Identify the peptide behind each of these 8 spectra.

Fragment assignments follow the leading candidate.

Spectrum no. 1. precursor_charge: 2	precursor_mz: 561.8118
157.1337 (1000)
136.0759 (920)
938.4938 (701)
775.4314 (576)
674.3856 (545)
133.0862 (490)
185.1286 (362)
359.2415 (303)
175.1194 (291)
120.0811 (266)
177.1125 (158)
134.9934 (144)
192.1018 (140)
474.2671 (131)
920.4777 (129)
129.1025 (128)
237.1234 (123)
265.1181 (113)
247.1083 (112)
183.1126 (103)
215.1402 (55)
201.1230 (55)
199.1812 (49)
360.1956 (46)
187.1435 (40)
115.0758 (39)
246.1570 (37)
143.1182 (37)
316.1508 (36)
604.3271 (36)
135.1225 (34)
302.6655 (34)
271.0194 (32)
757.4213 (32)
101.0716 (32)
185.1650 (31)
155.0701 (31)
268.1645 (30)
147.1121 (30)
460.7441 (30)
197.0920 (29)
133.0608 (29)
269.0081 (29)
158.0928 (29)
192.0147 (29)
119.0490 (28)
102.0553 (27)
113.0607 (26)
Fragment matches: 175.12: y1; 246.16: y2; 359.24: y3; 474.27: y4; 674.39: y6; 775.43: y7; 938.49: y8; 185.13: b2; 158.09: y1-NH3; 757.42: y7-H2O; 920.48: y8-H2O; 460.74: y8-H2O++; 157.13: a2; 183.11: internal-LS-H2O; 187.14: internal-TL-CO; 201.12: internal-LS; 215.14: internal-TL; 237.12: internal-YT-CO; 247.11: internal-YT-H2O; 265.12: internal-YT; 316.15: internal-LSD; 136.08: Y immonium
Rank 1: AIYTLSDLAR
Assignment confidence: almost certain
Alternatives: none found
PTMs: none; Monoisotopic mass: 1121.6081 Da

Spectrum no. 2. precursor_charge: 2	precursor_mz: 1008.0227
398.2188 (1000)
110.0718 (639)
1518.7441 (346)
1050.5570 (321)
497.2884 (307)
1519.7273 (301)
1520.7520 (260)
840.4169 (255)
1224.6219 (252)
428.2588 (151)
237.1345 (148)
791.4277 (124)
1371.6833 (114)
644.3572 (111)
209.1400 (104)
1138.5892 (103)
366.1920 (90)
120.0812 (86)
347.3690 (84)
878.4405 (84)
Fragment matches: 428.26: y4; 840.42: y8; 1050.56: y10; 1224.62: y12; 1371.68: y13; 1518.74: y14; 398.22: b3; 497.29: b4; 644.36: b5; 791.43: b6; 878.44: b7; 209.14: internal-HV-CO; 237.13: internal-HV; 110.07: H immonium; 120.08: F immonium
Rank 1: FLHVFFSSPLPGEEPVGR
Assignment confidence: highly likely
Alternatives: none found
PTMs: none; Monoisotopic mass: 2014.0312 Da

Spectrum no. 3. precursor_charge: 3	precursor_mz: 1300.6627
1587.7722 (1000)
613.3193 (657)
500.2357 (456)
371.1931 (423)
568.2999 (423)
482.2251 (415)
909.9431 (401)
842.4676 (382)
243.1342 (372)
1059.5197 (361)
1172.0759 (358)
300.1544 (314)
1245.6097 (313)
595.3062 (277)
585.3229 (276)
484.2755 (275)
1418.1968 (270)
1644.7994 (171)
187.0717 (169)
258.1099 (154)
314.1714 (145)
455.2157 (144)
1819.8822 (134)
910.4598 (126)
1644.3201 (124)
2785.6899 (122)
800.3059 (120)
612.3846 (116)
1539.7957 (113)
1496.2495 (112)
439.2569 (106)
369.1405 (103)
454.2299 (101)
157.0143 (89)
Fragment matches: 612.38: y6; 842.47: y8; 909.94: y17++; 1172.08: y22++; 1245.61: y23++; 1587.77: y31++; 1644.32: y32++; 243.13: b2; 314.17: b3; 371.19: b4; 500.24: b5; 613.32: b6; 1644.80: b32++; 482.23: b5-H2O; 595.31: b6-H2O; 1539.80: b16-H2O; 585.32: a6; 187.07: internal-GE; 258.11: internal-EQ; 300.15: internal-GEL; 454.23: internal-EQVP
Rank 1: LEAGELLPSGVTSGVFPAEQVPHGPHHQADTEAPVVAR
Assignment confidence: highly likely
Alternatives: none found
PTMs: none; Monoisotopic mass: 3898.9602 Da

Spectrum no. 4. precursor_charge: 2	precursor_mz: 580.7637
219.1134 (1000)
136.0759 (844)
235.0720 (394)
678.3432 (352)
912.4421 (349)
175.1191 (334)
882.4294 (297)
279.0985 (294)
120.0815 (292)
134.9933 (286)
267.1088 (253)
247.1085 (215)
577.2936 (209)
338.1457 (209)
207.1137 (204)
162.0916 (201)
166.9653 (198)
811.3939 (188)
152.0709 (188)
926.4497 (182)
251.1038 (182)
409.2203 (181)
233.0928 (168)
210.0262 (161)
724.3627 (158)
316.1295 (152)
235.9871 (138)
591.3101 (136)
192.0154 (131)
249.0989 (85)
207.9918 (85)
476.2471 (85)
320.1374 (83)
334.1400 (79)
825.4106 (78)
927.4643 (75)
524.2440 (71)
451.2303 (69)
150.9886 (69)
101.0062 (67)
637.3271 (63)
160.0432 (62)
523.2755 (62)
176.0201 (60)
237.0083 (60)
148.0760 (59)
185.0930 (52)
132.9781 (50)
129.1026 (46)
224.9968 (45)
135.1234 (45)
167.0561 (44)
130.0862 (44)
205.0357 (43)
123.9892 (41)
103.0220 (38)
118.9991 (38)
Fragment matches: 175.12: y1; 409.22: y3; 524.24: y4; 637.33: y5; 724.36: y6; 811.39: y7; 882.43: y8; 279.10: b2; 251.10: a2; 120.08: F immonium; 136.08: Y immonium
Rank 1: YDASSIDFSR
Assignment confidence: almost certain
Alternatives: none found
PTMs: none; Monoisotopic mass: 1159.5146 Da

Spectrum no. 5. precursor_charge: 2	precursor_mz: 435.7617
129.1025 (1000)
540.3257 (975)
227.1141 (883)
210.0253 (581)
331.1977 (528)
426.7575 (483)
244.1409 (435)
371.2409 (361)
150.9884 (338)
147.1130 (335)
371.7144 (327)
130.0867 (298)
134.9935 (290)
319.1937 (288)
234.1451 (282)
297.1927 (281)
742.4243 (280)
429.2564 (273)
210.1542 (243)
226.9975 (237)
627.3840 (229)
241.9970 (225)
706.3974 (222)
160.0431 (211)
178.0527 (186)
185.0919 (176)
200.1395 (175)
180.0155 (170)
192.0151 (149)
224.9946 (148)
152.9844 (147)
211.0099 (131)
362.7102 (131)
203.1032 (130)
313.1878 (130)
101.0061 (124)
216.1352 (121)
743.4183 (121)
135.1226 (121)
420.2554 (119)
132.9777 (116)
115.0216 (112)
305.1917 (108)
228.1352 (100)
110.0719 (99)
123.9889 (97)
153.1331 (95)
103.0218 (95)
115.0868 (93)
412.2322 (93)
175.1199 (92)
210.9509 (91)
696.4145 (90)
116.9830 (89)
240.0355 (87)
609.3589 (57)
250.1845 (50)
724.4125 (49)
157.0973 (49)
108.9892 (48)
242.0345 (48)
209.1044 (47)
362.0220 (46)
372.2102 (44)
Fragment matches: 147.11: y1; 234.15: y2; 331.20: y3; 627.38: y6; 244.14: b2; 412.23: b4; 540.33: b5; 319.19: b6++; 724.41: b7; 362.71: b7++; 129.10: y1-H2O; 130.09: y1-NH3; 216.14: y2-H2O; 313.19: y3-H2O; 305.19: y6-H2O++; 227.11: b2-NH3; 706.40: b7-H2O; 696.41: a7; 426.76: precursor-H2O++; 157.10: internal-PS-CO; 185.09: internal-PS; 200.14: internal-AK; 297.19: internal-PAK
Rank 1: SRPAKPSK
Assignment confidence: almost certain
Alternatives: none found
PTMs: none; Monoisotopic mass: 869.5083 Da

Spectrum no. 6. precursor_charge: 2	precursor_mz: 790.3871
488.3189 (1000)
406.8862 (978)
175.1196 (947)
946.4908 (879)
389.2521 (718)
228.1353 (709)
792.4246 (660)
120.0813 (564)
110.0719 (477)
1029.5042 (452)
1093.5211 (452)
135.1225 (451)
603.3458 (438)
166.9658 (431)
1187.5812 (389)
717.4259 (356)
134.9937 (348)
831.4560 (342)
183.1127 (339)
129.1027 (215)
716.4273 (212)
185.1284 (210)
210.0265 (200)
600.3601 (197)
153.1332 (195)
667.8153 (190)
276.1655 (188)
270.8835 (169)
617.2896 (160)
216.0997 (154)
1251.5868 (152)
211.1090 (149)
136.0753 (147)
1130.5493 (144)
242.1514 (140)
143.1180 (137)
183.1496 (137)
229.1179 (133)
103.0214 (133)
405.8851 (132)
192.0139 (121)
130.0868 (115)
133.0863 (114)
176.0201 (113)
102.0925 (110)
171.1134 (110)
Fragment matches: 175.12: y1; 276.17: y2; 389.25: y3; 488.32: y4; 603.35: y5; 716.43: y6; 831.46: y7; 946.49: y8; 1093.52: y9; 1251.59: y11; 228.14: b2; 617.29: y11-H2O++; 667.82: y12-H2O++; 211.11: b2-NH3; 216.10: internal-NT; 229.12: internal-DL
Rank 1: LNTGTM[Oxidation]DDLDVLTR
Assignment confidence: almost certain
Alternatives: none found
PTMs: oxidation on M6; Monoisotopic mass: 1578.7559 Da

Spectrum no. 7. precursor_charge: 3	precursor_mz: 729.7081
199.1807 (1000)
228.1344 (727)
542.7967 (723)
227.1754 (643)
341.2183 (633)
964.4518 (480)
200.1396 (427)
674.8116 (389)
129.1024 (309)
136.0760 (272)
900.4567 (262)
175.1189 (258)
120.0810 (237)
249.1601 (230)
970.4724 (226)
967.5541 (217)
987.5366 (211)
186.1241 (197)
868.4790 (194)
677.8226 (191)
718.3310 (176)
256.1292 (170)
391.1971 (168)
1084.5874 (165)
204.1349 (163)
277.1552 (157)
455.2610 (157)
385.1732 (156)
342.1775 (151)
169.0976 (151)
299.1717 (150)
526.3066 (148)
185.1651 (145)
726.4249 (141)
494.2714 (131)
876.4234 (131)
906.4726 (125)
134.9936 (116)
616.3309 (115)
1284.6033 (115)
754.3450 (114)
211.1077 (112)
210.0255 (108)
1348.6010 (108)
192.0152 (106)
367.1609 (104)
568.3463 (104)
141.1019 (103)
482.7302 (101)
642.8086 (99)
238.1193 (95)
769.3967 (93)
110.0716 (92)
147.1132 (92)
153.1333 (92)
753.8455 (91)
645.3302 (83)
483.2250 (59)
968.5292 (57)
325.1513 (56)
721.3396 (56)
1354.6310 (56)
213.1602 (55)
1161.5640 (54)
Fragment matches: 175.12: y1; 964.45: y8; 482.73: y8++; 674.81: y12++; 718.33: y13++; 753.85: y14++; 227.18: b2; 341.22: b3; 568.35: b5; 900.46: y8-CH4SO; 642.81: y12-CH4SO++; 199.18: a2; 238.12: internal-ASP-H2O; 256.13: internal-ASP; 299.17: internal-NLA; 342.18: internal-NLN; 385.17: internal-PASE; 455.26: internal-INLN; 754.35: y14++ isotope
Rank 1: IINLNLASPASEPENSSM[Oxidation]KR
Assignment confidence: highly likely
Alternatives: none found
PTMs: oxidation on M18; Monoisotopic mass: 2186.1001 Da

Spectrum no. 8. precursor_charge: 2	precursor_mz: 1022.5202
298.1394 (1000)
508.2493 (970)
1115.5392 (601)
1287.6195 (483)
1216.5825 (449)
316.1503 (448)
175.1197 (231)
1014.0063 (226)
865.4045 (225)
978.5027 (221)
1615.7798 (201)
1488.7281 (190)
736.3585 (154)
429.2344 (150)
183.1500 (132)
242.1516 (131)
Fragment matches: 175.12: y1; 508.25: y4; 736.36: y6; 865.40: y7; 978.50: y8; 1115.54: y9; 1216.58: y10; 1287.62: y11; 1615.78: y14; 316.15: b3; 429.23: b4; 298.14: b3-H2O; 1014.01: precursor-NH3++
Rank 1: DSLIQSLATHLELDGFER
Assignment confidence: almost certain
Alternatives: none found
PTMs: none; Monoisotopic mass: 2043.0273 Da

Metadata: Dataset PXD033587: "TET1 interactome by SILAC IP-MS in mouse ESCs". The sample was taken from Mus musculus. The study asks whether TET1 has catalytic activity-independent functions at bivalent genes in mouse embryonic stem cells by mapping its protein interactome. FLAG-tagged TET1 immunoprecipitates were compared with empty-vector immunoprecipitates by SILAC, in two label-swapped biological replicates. The proteins were cleaved with trypsin. Mass spectrometer: LTQ Orbitrap Velos. Fragmentation method: HCD.